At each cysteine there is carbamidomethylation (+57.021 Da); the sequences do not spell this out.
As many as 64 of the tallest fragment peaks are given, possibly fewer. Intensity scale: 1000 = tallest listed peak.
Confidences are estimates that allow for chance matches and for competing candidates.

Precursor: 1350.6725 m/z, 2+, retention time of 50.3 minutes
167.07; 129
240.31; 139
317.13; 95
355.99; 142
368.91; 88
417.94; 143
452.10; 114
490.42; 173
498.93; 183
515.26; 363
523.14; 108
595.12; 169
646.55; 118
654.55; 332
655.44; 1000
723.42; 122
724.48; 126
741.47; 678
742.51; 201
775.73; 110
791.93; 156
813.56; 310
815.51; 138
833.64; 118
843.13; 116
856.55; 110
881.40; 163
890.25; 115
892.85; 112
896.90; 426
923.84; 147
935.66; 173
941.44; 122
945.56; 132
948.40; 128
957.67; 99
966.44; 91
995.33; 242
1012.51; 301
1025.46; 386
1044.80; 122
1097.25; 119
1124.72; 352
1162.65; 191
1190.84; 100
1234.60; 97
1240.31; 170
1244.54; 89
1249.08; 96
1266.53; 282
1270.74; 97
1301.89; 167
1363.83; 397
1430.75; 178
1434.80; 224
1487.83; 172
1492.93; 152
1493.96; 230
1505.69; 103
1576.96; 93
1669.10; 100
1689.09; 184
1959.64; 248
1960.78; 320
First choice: RIAEPEAEVEAAPEPVAAEPEPAAEK
Chance of being right: 0.90
Monoisotopic mass: 2699.3290 Da | Mass error: +0.5 ppm | Matched intensity: 31% | Bonds covered: 9 of 25 | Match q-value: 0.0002 | Protein match: MucR family transcriptional regulator (BK022_13620, A0A1S1P548) | Location: 140-165 | Precursor neutral mass: 2699.330 Da
Ion assignments: 515.26 y5 | 723.42 y7-H2O | 724.48 y7-NH3 | 741.47 y7 | 742.51 y7 13C | 941.44 y9 | 1012.51 y10 | 1124.72 b10 | 1266.53 b12 | 1363.83 b13 | 1434.80 y14 | 1487.83 y15-H2O | 1492.93 b14 | 1505.69 y15 | 1576.96 y16 | 1689.09 b16

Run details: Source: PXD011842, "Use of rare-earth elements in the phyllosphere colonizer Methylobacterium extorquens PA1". This one is from Methylorubrum extorquens PA1. Experimental condition: strain: PA1; material: bacterial cells. Enzymatic digestion was performed using trypsin. Data were collected with HCD fragmentation on Orbitrap Fusion. Fragment m/z values are accurate only to about 0.5.